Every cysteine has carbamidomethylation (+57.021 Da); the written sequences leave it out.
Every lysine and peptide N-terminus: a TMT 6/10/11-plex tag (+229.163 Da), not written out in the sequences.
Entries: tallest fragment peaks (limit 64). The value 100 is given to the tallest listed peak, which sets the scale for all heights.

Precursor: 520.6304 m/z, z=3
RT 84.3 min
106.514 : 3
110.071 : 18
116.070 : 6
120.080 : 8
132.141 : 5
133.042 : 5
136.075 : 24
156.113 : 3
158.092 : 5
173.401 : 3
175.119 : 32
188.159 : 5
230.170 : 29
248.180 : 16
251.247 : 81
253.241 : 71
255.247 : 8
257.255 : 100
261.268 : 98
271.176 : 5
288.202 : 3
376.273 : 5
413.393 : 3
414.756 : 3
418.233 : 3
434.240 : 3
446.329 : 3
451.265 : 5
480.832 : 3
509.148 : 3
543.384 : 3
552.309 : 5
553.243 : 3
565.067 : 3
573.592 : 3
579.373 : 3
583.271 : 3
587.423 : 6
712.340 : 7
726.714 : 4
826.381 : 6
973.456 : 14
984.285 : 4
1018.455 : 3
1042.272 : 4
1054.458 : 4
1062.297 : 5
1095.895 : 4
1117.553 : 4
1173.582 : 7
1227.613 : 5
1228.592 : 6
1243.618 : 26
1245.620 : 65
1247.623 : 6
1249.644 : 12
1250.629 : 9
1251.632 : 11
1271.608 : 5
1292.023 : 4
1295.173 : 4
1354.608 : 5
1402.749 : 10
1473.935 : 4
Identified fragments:
| m/z | ion |
|---|---|
| 175.119 | y1 |
| 288.202 | y2 |
| 451.265 | y3 |
| 552.309 | y4 |
| 712.340 | y5 |
| 826.381 | y6 |
| 973.456 | y7 |
| 587.423 | b1 |
| 158.092 | y1-NH3 |
| 271.176 | y2-NH3 |
| 434.240 | y3-NH3 |
| 120.080 | imm(F) |
| 133.042 | imm(C(cam)) |
| 136.075 | imm(Y) |
| 230.170 | intact tag |
Candidate sequences:
#1 KFNCTYLR, very high
Elemental formula: C65[13C]8H116N16[15N]2O17S | Calculated mass: 1558.8696 Da | Cleavages seen: 7 of 7 | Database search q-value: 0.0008

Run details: The sample under study is from Mytilus galloprovincialis. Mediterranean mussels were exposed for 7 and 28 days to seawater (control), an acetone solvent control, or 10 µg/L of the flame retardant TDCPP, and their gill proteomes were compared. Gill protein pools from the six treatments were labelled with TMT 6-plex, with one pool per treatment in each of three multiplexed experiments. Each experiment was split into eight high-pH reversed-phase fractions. Sample details: run type: fraction series; material: gills; mixed conditions: control, solvent control (acetone) and TDCPP 10 µg/L at 7 and 28 days; extract: high pH reversed-phase peptide fraction; fraction: fraction 8. Peptides were produced with trypsin as the protease. Which instrument? LTQ Orbitrap Elite.